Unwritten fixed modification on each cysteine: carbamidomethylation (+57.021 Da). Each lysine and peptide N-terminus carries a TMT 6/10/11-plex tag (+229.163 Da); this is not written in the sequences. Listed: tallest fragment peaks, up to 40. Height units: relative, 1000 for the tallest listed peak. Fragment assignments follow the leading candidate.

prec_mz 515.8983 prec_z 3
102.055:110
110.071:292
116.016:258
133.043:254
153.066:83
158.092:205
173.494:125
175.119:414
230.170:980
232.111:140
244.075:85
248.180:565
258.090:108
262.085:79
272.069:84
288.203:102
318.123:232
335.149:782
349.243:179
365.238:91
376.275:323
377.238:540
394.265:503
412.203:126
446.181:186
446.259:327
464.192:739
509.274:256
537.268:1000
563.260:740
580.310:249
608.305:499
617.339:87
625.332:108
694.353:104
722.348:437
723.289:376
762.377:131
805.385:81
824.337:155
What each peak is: E immonium at 102.055 | C(cam) immonium at 133.043 | y1-17 at 158.092 | y1 at 175.119 | intact tag at 230.170 | int. TC-18 at 244.075 | int. TC at 262.085 | y2-17 at 318.123 | y2 at 335.149 | a1 at 349.243 | b1 at 377.238 | y3-18 at 446.181 | y3 at 464.192 | a2 at 509.274 | b2 at 537.268 | y4 at 563.260 | a3 at 580.310 | b3 at 608.305 | a4 at 694.353 | b4 at 722.348 | y5 at 723.289 | b5-18 at 805.385 | y6 at 824.337
Candidate peptides: {"FCANTCVECR": 0.99}
Modifications: only the fixed ones | Chemical formula: C59[13C]4H101N18[15N]O20S3 | Theoretical neutral mass: 1544.6737 Da | Mass error: -0.4 ppm | Share of listed intensity explained: 72% | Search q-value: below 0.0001 | Observed mass: 1544.673 Da

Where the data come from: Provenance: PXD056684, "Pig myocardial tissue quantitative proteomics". The sample was taken from Sus scrofa domesticus. Conditions of this sample: strain: Large White; material: myocardial tissue. The enzyme used for digestion was trypsin. Acquisition details: instrument Orbitrap Fusion, fragmentation HCD.